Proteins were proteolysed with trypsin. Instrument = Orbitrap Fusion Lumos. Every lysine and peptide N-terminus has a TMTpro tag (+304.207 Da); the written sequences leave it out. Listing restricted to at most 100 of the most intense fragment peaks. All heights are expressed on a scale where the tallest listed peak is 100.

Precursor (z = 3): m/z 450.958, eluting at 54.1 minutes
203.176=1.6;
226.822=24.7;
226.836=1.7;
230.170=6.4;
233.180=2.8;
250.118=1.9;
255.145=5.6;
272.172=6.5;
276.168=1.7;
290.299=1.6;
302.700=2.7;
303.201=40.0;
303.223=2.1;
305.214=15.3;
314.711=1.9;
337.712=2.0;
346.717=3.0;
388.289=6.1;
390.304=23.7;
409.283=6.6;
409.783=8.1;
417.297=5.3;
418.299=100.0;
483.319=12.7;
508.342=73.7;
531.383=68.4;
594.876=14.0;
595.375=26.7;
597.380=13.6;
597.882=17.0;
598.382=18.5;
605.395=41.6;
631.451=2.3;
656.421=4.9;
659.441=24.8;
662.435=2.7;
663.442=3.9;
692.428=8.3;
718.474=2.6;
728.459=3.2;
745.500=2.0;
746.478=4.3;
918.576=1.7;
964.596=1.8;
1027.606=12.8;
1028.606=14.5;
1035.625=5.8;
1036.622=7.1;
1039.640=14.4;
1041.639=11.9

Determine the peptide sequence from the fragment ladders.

A neutral mass of 1349.852 Da follows from the precursor at m/z 450.958 with charge 3+.

From a start of water plus a proton (19.018), the y ions read from the C-terminal end:
y2 508.342: +489.324 = possibly G + K(+304.21)
y3 605.395: +97.053 = P
y4 692.428: +87.033 = S
MH+ minus the last y ion: 658.43 = an unresolved gap

The b series is read from the N-terminus and starts from a proton (1.007):
b1 418.299: +417.292 = L/I with the terminal +304.21
b2 531.383: +113.084 = L/I
b3 659.441: +128.058 = Q
b4 746.478: +87.037 = S
How far from the last b ion to MH+ minus water? 586.37 = an unresolved gap

What the steps support is LLQSP(489.324 Da); they leave the rest open. Mass does not tell L from I, so L stands for either.

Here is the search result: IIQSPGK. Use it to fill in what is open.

Gap 489.324 -> GK[TMTpro] (489.324)
Peptide mass: 1349.853 Da (calculated).

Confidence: 95%
Annotation:
y3 2+ 303.201
whole tag 305.214
y4-H2O 2+ 337.712
y4 2+ 346.717
a1 390.304
b1 418.299
y2 508.342
b2 531.383
y3 605.395
a3 631.451
b3 659.441
y4 692.428
a4 718.474
b4-H2O 728.459
b4 746.478